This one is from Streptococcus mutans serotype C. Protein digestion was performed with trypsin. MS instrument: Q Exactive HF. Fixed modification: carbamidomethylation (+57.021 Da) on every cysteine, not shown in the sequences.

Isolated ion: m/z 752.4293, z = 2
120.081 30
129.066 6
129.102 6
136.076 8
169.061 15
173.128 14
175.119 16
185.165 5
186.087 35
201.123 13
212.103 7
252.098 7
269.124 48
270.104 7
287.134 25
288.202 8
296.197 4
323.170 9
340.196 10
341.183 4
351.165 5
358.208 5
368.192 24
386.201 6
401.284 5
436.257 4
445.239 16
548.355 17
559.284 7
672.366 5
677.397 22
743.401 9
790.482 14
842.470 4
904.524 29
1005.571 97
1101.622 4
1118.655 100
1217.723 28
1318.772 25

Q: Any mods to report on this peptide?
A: Negative.

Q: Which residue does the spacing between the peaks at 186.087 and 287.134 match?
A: The observed gap, 101.047, agrees with the residue mass of threonine (T), 101.048.

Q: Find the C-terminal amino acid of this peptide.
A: Arginine [R].

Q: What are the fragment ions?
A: y1 +R = 175.119 | y2 +L = 288.202 | y3 +I = 401.284 | y4 +F = 548.355 | y5 +E = 677.397 | y6 +I = 790.482 | y7 +N = 904.524 | y8 +T = 1005.571 | y9 +I = 1118.655 | y10 +V = 1217.723 | y11 +T = 1318.772 | b2 +GQ = 186.087 | b3 +T = 287.134 | b4 +V = 386.201 | y9-NH3 = 1101.622 | b2-NH3 = 169.061 | b3-H2O = 269.124 | b4-H2O = 368.192 | a4 = 358.208 | TV-CO internal = 173.128 | TV internal = 201.123 | F immonium = 120.081

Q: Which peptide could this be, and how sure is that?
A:
1. GQTVITNIEFILR (99%)

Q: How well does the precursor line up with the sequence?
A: From the calculated m/z, 752.4301, an error of -1.1 ppm follows.